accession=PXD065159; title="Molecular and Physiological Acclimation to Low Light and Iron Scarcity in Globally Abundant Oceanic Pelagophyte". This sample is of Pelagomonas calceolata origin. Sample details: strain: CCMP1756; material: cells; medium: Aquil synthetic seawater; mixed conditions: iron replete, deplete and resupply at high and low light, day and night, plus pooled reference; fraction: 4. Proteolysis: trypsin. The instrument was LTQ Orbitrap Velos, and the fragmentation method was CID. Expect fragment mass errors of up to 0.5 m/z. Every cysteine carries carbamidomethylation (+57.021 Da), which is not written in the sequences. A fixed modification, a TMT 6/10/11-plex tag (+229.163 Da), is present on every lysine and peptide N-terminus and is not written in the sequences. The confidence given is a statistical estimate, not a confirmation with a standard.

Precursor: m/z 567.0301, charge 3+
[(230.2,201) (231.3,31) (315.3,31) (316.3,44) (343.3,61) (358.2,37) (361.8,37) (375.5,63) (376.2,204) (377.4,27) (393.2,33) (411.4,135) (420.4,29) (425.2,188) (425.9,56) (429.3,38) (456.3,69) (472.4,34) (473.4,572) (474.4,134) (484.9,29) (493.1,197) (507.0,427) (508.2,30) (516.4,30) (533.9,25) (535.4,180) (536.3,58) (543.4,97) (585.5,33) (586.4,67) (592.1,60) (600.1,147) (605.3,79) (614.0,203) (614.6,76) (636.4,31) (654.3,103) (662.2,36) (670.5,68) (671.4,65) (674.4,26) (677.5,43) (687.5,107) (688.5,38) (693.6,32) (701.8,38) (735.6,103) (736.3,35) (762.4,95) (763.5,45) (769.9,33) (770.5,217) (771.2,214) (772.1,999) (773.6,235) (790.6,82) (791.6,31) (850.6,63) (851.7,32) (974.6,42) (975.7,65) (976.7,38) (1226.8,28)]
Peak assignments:
y1: 376.2
y2: 473.4
y3: 586.4
y4: 687.5
y5: 850.6
y7++: 654.3
b1: 393.2
b3++: 425.2
b4++: 507.0
b6: 1226.8
b6++: 614.0
y2-NH3: 456.3
y2 M+1: 474.4
y4 M+1: 688.5
y5 M+1: 851.7
Interpretation: YKVYTLPK 99%
Bonds covered: 6 of 7 | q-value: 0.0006 | Species: Pelagomonas calceolata | Neutral mass: 1698.068 Da | Residues the ladder does not order: K2-V3